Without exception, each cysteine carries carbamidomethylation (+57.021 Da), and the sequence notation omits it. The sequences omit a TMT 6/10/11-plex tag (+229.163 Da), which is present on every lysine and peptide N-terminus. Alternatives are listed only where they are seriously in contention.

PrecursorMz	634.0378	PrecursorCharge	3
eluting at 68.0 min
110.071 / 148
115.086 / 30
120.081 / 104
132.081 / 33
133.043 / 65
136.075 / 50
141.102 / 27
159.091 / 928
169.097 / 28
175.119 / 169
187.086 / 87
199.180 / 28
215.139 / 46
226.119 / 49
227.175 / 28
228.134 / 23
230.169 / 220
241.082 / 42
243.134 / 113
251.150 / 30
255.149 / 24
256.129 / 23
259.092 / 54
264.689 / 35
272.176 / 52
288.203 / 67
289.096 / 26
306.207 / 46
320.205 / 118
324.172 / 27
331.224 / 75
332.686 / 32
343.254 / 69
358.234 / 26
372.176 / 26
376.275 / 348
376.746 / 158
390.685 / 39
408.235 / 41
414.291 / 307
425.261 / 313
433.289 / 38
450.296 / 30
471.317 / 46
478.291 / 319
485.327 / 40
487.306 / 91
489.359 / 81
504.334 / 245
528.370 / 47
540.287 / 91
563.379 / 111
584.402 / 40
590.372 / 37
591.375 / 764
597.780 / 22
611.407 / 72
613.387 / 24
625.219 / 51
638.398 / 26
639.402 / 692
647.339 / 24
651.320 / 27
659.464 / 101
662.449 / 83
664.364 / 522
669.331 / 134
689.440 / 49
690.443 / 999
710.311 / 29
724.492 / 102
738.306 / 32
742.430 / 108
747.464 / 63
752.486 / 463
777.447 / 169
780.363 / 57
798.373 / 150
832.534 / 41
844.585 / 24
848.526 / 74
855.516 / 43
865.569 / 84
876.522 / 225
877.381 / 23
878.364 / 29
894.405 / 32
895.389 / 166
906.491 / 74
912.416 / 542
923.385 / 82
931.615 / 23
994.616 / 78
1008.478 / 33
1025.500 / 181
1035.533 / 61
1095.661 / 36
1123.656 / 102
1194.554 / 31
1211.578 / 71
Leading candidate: LAPQILEEICQK
Confidence: 99%
Elemental formula: C79[13C]8H148N18[15N]2O24S; Theoretical neutral mass: 1899.0905 Da; Precursor mass error: +0.6 ppm; Cleavages seen: 10 of 11; From protein: APOBEC1 complementation factor (A1cf, Q5YD48); Residues: 446-457
Ion assignments: 133.043 C(cam) immonium, 230.169 tag ion, 324.172 y3-NH3^2, 332.686 y3^2, 343.254 b1, 372.176 int(LEE), 376.275 y1, 414.291 b2, 487.306 y2-NH3, 504.334 y2, 611.407 a4, 639.402 b4, 647.339 y3-NH3, 664.364 y3, 724.492 a5, 752.486 b5, 777.447 y4, 865.569 b6, 906.491 y5, 994.616 b7, 1035.533 y6, 1095.661 a8, 1123.656 b8
Probably mixed in: TFLVWINEEDHLR (3+), giving 175.119 y1, 288.203 y2, 425.261 y3, 540.287 y4, 669.331 y5, 690.443 b4, 798.373 y6, 876.522 b5, 912.416 y7, 1025.500 y8, 1211.578 y9

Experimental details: Sample species: Mus musculus. Recorded for this sample: strain: C57BL/6N; sex: male and female mixed in TMT set. Proteins were subjected to digestion with trypsin. MS/MS on Orbitrap Exploris 240, fragmentation by HCD.